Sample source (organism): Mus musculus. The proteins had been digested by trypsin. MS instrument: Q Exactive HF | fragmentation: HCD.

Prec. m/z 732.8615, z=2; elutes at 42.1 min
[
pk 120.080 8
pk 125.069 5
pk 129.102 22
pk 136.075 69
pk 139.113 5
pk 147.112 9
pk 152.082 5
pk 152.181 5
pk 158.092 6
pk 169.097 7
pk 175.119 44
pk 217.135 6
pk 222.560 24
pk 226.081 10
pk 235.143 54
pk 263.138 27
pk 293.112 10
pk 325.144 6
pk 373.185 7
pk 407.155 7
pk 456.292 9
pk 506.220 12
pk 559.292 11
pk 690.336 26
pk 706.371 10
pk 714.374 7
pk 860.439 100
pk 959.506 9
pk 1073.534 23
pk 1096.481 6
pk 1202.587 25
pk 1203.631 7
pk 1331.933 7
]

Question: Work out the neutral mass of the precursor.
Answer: (m/z − 1.00728) × 2 = 1463.708 Da.

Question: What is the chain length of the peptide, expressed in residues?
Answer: Residue count: 12.

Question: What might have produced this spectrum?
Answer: VYENVGLMQQQR
Confidence: 0.99

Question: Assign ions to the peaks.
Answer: 175.119 (y1), 559.292 (y4), 690.336 (y5), 860.439 (y7), 959.506 (y8), 1073.534 (y9), 1202.587 (y10), 263.138 (b2), 506.220 (b4), 158.092 (y1-NH3), 235.143 (a2), 293.112 (int YE), 407.155 (int YEN), 136.075 (immonium Y)